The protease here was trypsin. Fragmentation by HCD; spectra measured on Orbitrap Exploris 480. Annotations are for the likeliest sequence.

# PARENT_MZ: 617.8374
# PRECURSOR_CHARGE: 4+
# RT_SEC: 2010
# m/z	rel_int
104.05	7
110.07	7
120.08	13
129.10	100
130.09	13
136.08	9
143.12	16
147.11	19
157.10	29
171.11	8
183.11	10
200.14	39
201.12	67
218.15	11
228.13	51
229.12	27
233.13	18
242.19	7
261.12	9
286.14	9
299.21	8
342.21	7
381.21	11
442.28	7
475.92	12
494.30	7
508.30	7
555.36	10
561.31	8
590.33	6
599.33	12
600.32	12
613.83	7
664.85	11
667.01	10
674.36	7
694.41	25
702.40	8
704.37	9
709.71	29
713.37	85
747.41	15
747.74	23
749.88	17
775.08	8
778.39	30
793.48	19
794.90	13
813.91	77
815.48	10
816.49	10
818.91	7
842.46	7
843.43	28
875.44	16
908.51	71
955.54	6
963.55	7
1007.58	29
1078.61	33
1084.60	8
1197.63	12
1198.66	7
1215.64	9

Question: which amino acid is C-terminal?
Lysine, i.e. K.

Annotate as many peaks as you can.
104.05 is imm(M); 120.08 is imm(F); 129.10 is y1-H2O; 130.09 is y1-NH3; 136.08 is imm(Y); 147.11 is y1; 200.14 is y2-H2O; 201.12 is a2; 218.15 is y2; 229.12 is b2; 342.21 is b3; 442.28 is int. KANK; 475.92 is y12(3+); 590.33 is y10-H2O(2+); 599.33 is y10(2+); 664.85 is y11(2+); 667.01 is y17(3+); 704.37 is y12-H2O(2+); 709.71 is y18(3+); 713.37 is y12(2+); 747.41 is y19(3+); 747.74 is y19(3+)+i; 794.90 is y13(2+); 816.49 is y7; 843.43 is y14(2+); 963.55 is y8; 1197.63 is y10

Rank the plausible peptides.
DIIKANKPYPMSFFMRPITAK - 0.99

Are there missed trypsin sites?
The peptide has 1, after K4.

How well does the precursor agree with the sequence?
Error in ppm: +3.4 (calculated m/z 617.8353).